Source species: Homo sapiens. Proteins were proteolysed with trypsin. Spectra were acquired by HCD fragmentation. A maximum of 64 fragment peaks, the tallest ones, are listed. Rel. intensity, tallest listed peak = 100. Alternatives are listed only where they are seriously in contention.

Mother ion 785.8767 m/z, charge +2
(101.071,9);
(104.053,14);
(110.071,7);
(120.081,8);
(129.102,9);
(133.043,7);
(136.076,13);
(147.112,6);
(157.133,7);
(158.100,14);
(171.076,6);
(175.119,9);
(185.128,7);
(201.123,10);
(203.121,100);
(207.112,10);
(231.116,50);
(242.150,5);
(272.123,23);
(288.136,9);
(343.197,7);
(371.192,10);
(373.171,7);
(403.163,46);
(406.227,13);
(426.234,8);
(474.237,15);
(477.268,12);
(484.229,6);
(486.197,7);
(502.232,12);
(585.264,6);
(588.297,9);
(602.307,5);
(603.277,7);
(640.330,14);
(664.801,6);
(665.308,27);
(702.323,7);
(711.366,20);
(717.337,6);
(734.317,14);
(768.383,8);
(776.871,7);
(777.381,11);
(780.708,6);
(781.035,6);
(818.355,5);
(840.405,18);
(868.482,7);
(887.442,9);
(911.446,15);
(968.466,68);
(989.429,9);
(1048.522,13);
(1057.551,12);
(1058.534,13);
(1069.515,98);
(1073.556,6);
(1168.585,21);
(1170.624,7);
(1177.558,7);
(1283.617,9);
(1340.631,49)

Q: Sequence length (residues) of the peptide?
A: It has 16 residues.

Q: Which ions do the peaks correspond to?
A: M immonium (104.053) | y1-H2O (129.102) | Y immonium (136.076) | y1 (147.112) | y2-NH3 (201.123) | a2 (203.121) | b2 (231.116) | internal VGD (272.123) | b3 (288.136) | internal VGDV (371.192) | internal GDVT (373.171) | b4 (403.163) | y4 (406.227) | a5 (474.237) | y5 (477.268) | b5 (502.232) | b6-H2O (585.264) | b6 (603.277) | y6 (640.330) | y7 (711.366) | precursor-H2O²⁺ (776.871) | y8 (840.405) | y9 (911.446) | y10 (968.466) | y11 (1069.515) | y12 (1168.585) | y13 (1283.617) | y14 (1340.631)

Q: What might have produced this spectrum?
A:
1. MVGDVTGAQ(deam)AYASTAK	firm

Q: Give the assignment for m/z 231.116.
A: At m/z 231.116 the ion is b2, which denotes the first 2 residues (MV), charge 1+.